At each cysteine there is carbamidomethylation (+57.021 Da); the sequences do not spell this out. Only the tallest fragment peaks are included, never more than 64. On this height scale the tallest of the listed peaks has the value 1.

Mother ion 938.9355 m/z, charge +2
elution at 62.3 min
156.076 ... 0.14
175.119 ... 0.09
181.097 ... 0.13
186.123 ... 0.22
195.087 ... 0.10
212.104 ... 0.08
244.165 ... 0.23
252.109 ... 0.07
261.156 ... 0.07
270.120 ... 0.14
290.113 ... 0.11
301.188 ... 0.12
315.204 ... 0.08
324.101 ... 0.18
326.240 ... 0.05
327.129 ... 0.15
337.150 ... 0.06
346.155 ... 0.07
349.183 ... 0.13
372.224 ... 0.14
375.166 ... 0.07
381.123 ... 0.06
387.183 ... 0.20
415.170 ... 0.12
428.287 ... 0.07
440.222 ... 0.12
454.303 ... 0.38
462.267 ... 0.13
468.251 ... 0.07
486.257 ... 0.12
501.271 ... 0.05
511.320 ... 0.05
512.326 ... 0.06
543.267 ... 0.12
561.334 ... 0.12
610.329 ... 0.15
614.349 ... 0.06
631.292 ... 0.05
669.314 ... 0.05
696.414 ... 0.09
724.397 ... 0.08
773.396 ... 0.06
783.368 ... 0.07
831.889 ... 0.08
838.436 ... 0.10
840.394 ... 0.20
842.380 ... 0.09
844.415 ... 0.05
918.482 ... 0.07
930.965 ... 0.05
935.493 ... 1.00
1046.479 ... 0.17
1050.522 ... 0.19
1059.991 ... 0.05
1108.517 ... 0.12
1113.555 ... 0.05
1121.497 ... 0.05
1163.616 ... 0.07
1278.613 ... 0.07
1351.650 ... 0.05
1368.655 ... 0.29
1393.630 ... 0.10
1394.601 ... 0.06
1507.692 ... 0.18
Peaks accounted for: 156.076 = y1 +H, 270.120 = y2 +N, 440.222 = y4 +GL, 610.329 = y6 +GL, 773.396 = y7 +Y, 1368.655 = y12, 324.101 = b2 +YC, 381.123 = b3 +G, 252.109 = y2-H2O
Best candidate: YCGKPYTYAYGLGLNH
Chance of being right: 99%
Next best: none in contention
Mods: only the fixed ones | Chemical formula: C87H121N21O24S | Theoretical neutral mass: 1875.8614 Da | Precursor mass error: -2.6 ppm | Intensity explained: 16% | Bond coverage: 8 of 15 | Protein match: Retinoid isomerohydrolase (RPE65, Q16518) | Order not fixed by the main ion series: Y1-C2, P5-A9, G11-L12, G13-L14

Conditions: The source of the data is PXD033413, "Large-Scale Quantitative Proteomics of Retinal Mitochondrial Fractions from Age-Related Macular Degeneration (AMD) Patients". The sample material stems from Homo sapiens. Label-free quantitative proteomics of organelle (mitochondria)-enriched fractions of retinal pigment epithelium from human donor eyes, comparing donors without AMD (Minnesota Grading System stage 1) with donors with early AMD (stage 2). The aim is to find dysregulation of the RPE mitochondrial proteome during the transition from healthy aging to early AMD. Sample conditions: material: retinal pigment epithelium, organelle-enriched fraction; clinical group: early AMD (Minnesota Grading System stage 2). Enzyme: trypsin. The peptides were measured on Orbitrap Fusion Lumos.